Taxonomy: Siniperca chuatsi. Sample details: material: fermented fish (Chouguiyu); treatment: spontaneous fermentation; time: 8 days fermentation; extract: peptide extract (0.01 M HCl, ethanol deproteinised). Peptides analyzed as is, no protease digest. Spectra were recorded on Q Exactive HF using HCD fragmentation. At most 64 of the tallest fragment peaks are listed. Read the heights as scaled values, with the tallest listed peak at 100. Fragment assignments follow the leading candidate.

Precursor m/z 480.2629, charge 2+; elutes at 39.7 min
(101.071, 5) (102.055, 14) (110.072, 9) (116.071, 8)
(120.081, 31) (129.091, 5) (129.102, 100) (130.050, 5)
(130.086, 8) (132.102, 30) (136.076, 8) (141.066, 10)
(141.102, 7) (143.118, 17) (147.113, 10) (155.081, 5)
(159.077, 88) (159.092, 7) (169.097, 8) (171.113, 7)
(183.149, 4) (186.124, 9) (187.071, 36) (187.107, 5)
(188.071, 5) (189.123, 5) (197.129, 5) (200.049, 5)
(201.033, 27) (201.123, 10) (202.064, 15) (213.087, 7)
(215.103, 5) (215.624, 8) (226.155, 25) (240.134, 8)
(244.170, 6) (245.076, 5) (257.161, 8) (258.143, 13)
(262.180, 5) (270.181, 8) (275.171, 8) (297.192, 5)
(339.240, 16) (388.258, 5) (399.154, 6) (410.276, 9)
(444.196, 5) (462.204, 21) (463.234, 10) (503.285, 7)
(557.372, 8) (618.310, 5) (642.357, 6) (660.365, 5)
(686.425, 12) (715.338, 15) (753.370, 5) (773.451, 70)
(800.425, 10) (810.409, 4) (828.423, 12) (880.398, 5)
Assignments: y1 132.102 | y5 557.372 | y6 686.425 | y7 773.451 | b2 187.071 | b7 715.338 | b8 828.423 | b8-H2O 810.409 | a2 159.077 | a8 800.425 | internal VGL 270.181 | Imm-E 102.055
Putative IDs: {"DASERVGLL": "99%"}
Elemental formula: C40H70N12O15
Monoisotopic mass: 958.5084 Da
Matched intensity: 36%
Cleavages seen: 5 of 8
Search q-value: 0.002
Precursor neutral mass: 958.511 Da